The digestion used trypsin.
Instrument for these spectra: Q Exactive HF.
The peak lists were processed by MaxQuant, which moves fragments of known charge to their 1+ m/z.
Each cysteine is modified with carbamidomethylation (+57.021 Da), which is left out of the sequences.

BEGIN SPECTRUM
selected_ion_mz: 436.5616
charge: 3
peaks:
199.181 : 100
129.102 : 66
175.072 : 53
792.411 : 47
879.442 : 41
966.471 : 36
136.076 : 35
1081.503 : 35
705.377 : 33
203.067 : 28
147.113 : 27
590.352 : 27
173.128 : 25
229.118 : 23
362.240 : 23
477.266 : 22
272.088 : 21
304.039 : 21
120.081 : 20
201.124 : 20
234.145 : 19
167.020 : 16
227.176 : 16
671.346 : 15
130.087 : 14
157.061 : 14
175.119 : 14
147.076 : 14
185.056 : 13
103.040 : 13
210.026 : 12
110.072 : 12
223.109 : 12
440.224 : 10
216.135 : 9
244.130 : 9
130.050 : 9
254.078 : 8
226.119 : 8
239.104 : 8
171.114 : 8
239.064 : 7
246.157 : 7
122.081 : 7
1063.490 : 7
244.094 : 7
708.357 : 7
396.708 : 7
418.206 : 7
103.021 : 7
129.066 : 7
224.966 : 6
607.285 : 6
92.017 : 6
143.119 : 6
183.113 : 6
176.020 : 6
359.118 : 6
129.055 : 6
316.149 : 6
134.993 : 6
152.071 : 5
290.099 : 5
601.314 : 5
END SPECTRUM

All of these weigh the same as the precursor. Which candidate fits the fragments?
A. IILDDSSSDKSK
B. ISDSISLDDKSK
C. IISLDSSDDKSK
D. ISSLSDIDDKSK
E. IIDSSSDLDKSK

E; IIDSSSDLDKSK.

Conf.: very high, 99%
Peaks accounted for: y1-H2O at 129.102; y1-NH3 at 130.087; int(SS-CO) at 147.076; y1 at 147.113; int(SS-H2O) at 157.061; int(SS) at 175.072; int(DS-H2O) at 185.056; a2 at 199.181; int(ID-CO) at 201.124; int(DS) at 203.067; y2-H2O at 216.135; b2 at 227.176; int(ID) at 229.118; y2 at 234.145; int(DK) at 244.130; int(DSS-H2O) at 272.088; int(DSS) at 290.099; int(IDS) at 316.149; y3 at 362.240; y7++ at 396.708; y8++ at 440.224; y4 at 477.266; y5 at 590.352; y6 at 705.377; y7 at 792.411; y8 at 879.442; y9 at 966.471; y10-H2O at 1063.490; y10 at 1081.503